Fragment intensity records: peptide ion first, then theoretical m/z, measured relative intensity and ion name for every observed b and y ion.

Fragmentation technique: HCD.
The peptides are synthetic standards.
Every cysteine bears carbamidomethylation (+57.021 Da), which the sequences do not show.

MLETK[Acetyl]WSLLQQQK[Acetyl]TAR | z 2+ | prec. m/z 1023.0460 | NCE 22
175.119 14 y1
245.132 4 b2
246.156 14 y2
347.204 34 y3
374.174 6 b3
475.222 5 b4
517.309 20 y4
645.328 38 b5
773.426 46 y6
785.939 8 y12^2+
831.407 36 b6
836.462 21 y13^2+
900.984 13 y14^2+
901.485 76 y7
918.439 14 b7
957.526 3 y15^2+
1014.569 100 y8
1031.523 18 b8
1127.653 29 y9
1144.607 27 b9
1214.685 78 y10
1272.666 16 b10
1400.765 73 y11
1528.783 8 b12
1570.870 8 y12
1671.918 4 y13
1698.888 10 b13
1799.936 1 b14
1800.960 1 y14
1870.973 3 b15

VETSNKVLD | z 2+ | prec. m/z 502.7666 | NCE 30
134.045 33 y1
229.118 100 b2
247.129 33 y2
330.166 12 b3
379.706 8 b7^2+
388.711 5 y7^2+
474.292 6 y4
588.335 11 y5
659.336 18 b6
675.367 18 y6
758.404 44 b7
776.415 95 y7
871.488 9 b8
905.457 19 y8

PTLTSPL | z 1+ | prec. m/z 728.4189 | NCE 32
199.108 51 b2
229.155 100 y2
312.192 47 b3
316.187 46 y3
413.239 40 b4
500.271 56 b5
530.318 7 y5
597.324 7 b6

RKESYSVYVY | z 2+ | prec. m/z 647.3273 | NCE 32
182.081 40 y1
281.150 40 y2
285.203 2 b2
332.674 2 b5^2+
376.190 3 b6^2+
425.725 25 b7^2+
444.213 4 y3
501.278 4 b4
507.256 19 b8^2+
556.790 4 b9^2+
664.341 12 b5
751.373 20 b6
850.442 73 b7
1013.505 100 b8
1112.573 13 b9

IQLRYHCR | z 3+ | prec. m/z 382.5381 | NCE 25
175.119 3 y1
242.150 3 b2
335.150 2 y2
396.190 3 y5^2+
452.732 56 y6^2+
472.209 1 y3
516.761 100 y7^2+
635.272 2 y4

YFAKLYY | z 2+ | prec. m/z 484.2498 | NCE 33
182.081 89 y1
311.139 36 b2
345.145 40 y2
382.176 9 b3
458.229 8 y3
510.271 22 b4
586.324 28 y4
623.355 77 b5
657.361 100 y5
786.419 16 b6
804.429 35 y6

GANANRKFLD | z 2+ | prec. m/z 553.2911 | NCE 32
129.066 41 b2
134.045 16 y1
243.109 31 b3
247.129 43 y2
314.146 10 b4
356.696 11 b7^2+
396.722 7 y6^2+
430.230 100 b8^2+
432.240 25 y7^2+
486.772 70 b9^2+
489.262 72 y8^2+
524.780 24 y9^2+
584.290 27 b6
678.393 15 y5
712.385 77 b7
792.436 49 y6
859.453 40 b8
863.473 60 y7
977.516 54 y8